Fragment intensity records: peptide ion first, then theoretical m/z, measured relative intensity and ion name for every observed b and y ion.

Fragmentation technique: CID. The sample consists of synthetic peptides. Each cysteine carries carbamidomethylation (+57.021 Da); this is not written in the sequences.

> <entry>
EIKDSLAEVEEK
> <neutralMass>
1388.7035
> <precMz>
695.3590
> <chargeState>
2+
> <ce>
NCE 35
ProductMz INTENSITY annotation
243.134 1 b2
276.155 15 y2
371.229 1 b3
405.198 10 y3
409.219 1 y7++
486.256 6 b4
493.264 1 b9++
504.266 21 y4
573.288 2 b5
574.296 69 y10++
622.306 2 b11++
630.838 43 y11++
633.309 16 y5
686.372 1000 b6
704.346 25 y6
757.409 3 b7
817.430 10 y7
886.452 9 b8
904.462 34 y8
985.520 6 b9
1019.489 46 y9
1114.563 10 b10
1147.584 9 y10
1243.605 6 b11
1260.668 1 y11

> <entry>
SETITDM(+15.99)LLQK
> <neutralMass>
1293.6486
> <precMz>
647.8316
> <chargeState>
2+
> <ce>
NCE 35
ProductMz INTENSITY annotation
217.082 79 b2
275.171 103 y2
318.130 139 b3
324.691 1 y5++
382.205 1 y6++
388.255 152 y3
431.214 76 b4
432.728 14 y7++
489.270 16 y8++
501.340 103 y4
532.261 70 b5
539.794 331 y9++
604.316 10 y10++
763.402 318 y6
794.324 37 b7
864.450 1000 y7
907.408 95 b8
977.534 221 y8
1020.492 140 b9
1078.581 253 y9
1148.550 228 b10
1207.624 1 y10

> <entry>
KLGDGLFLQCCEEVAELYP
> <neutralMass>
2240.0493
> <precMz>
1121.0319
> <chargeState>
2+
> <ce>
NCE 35
ProductMz INTENSITY annotation
392.218 29 y3
471.256 19 b5
521.261 6 y4
584.340 63 b6
592.298 40 y5
691.366 31 y6
711.331 11 b12++
731.409 137 b7
820.409 73 y7
825.387 51 b14++
844.493 99 b8
925.427 178 b16++
949.451 78 y8
972.551 225 b9
981.969 595 b17++
1063.500 1000 b18++
1109.482 27 y9
1132.582 4 b10
1269.513 30 y10
1292.613 35 b11
1397.571 25 y11
1421.655 39 b12
1510.655 15 y12
1550.698 12 b13
1649.766 104 b14
1657.724 43 y13
1720.803 67 b15
1770.808 17 y14
1827.829 12 y15
1849.846 17 b16
1962.930 34 b17

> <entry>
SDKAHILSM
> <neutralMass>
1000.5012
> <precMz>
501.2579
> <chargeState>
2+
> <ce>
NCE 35
ProductMz INTENSITY annotation
150.058 112 y1
203.066 68 b2
237.090 710 y2
270.132 9 b5++
300.662 2 y5++
326.674 90 b6++
331.161 25 b3
336.181 6 y6++
350.174 160 y3
383.216 294 b7++
400.228 288 y7++
402.198 101 b4
426.732 785 b8++
457.742 47 y8++
463.258 94 y4
539.257 350 b5
600.317 120 y5
652.341 594 b6
671.354 110 y6
765.425 1000 b7
799.449 86 y7
852.457 135 b8
914.476 5 y8

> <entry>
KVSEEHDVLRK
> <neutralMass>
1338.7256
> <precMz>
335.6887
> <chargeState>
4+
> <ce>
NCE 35
ProductMz INTENSITY annotation
139.438 1 y3+++
147.113 54 y1
152.111 2 y2++
158.105 1 b3++
208.653 14 y3++
222.626 1 b4++
228.171 10 b2
256.489 179 y6+++
258.187 745 y4++
287.148 10 b5++
299.503 334 y7+++
303.214 54 y2
315.700 112 y5++
342.517 1 y8+++
355.677 21 b6++
371.528 339 y9+++
384.230 269 y6++
404.551 1000 y10+++
413.190 178 b7++
416.298 63 y3
444.245 81 b4
448.751 124 y7++
462.725 25 b8++
513.272 157 y8++
515.366 15 y4
519.267 3 b9++
556.788 610 y9++
573.288 6 b5
597.317 1 b10++
606.323 1 y10++
630.393 14 y5
767.452 1 y6
825.374 1 b7

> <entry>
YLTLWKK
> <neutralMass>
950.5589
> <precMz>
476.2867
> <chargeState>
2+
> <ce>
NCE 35
ProductMz INTENSITY annotation
147.113 22 y1
275.208 19 y2
277.155 191 b2
338.213 35 y5++
378.202 68 b3
394.755 40 y6++
403.234 1 b6++
461.287 102 y3
491.286 8 b4
574.371 128 y4
675.419 1000 y5
677.366 50 b5
788.503 76 y6
805.461 19 b6